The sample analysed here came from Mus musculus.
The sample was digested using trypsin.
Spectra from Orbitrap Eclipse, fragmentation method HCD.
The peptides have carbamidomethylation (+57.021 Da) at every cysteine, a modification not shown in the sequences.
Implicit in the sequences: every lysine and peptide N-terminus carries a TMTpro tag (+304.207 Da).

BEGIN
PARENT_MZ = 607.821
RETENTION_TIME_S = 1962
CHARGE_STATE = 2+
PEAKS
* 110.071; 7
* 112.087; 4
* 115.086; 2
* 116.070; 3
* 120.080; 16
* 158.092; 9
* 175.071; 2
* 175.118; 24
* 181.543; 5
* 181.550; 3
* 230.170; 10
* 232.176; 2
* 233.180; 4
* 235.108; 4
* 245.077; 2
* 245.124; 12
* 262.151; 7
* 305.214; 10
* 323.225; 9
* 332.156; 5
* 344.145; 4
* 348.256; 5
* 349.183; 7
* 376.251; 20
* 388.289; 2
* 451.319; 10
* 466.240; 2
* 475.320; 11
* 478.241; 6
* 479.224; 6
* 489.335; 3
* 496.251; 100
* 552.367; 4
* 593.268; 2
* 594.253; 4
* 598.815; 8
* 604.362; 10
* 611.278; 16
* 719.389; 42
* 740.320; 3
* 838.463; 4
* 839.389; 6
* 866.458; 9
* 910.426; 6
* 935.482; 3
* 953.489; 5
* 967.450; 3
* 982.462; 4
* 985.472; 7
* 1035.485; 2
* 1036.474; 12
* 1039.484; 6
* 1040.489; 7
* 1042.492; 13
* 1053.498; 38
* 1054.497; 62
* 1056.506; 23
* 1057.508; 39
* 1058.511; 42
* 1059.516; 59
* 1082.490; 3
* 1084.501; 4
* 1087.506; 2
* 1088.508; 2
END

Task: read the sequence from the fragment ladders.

The precursor is at m/z 607.821, its charge is 2+, and its neutral mass is 1213.627 Da.

y series, read from the C-terminus, starting from water plus a proton (19.018):
y1 175.118: +156.100 = R
y2 262.151: +87.033 = S
y3 349.183: +87.032 = S
y4 496.251: +147.068 = F
y5 611.278: +115.027 = D
y6 740.320: +129.042 = E
y7 839.389: +99.069 = V
Step from the final y ion to the whole peptide (MH+): 375.25 = A with the terminal +304.21

b ions: N-terminus first, starting mass one proton (1.007):
b1 376.251: +375.244 = A with the terminal +304.21
b2 475.320: +99.069 = V
b3 604.362: +129.042 = E
b4 719.389: +115.027 = D
b5 866.458: +147.069 = F
b6 953.489: +87.031 = S
Interval from the last b ion to the full peptide (MH+ less H2O): 243.14 = a gap that fits R + S (order open)

The sequence assigned to this spectrum is AVEDFSSR, and its computed mass is 1213.626 Da.

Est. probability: 99%
Assignments:
- 496.251: y4
- 719.389: b4
- 175.118: y1
- 376.251: b1
- 120.080: imm F
- 611.278: y5
- 245.124: y2-NH3
- 475.320: b2
- 604.362: b3
- 305.214: whole tag
- 158.092: y1-NH3
- 866.458: b5
- 598.815: prec-H2O 2+
- 262.151: y2
- 349.183: y3
- 839.389: y7
- 478.241: y4-H2O
- 479.224: y4-NH3
- 332.156: y3-NH3
- 348.256: a1
- 953.489: b6
- 838.463: a5
- 594.253: y5-NH3
- 235.108: internal FS
- 344.145: internal VED
- 112.087: imm R-NH3
- 740.320: y6
- 935.482: b6-H2O
- 245.077: internal ED
- 593.268: y5-H2O
- 175.071: internal SS